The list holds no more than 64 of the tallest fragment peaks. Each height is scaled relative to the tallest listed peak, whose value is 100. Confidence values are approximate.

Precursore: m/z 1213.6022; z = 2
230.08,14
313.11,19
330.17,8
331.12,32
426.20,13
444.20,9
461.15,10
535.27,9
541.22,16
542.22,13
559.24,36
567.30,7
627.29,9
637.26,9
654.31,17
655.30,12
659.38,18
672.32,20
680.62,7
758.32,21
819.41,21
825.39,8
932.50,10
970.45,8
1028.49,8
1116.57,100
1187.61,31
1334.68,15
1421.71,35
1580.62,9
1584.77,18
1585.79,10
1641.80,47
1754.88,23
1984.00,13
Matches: {"DNTIDILGYSFAPSIC[Carbamidomethyl]GQDIVK": "99%"}
Modifications: carbamidomethylation on C16 | Theoretical neutral mass: 2425.1835 Da | Mass error: +2.6 ppm | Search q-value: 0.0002 | Observed mass: 2425.190 Da
Identified fragments:
ion	m/z
b2	230.08
b3-H2O	313.11
b3	331.12
b4-H2O	426.20
b4	444.20
int(C[Carbamidomethyl]GQD)	461.15
b5-H2O	541.22
b5-NH3	542.22
b5	559.24
b6-H2O	654.31
b6-NH3	655.30
b6	672.32
y7	819.41
b8-NH3	825.39
y10	1116.57
y11	1187.61
y12	1334.68
y13	1421.71
y14	1584.77
y15	1641.80
y16	1754.88

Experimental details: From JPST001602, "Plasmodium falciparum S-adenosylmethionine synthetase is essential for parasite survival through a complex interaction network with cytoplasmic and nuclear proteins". Sample details: organism: Plasmodium falciparum; strain: NF54; extract: streptavidin pull-down of biotinylated proteins; method: nanoLC-MS/MS Orbitrap Exploris 480 DDA positive mode. Protease: trypsin. Fragmentation was done with HCD.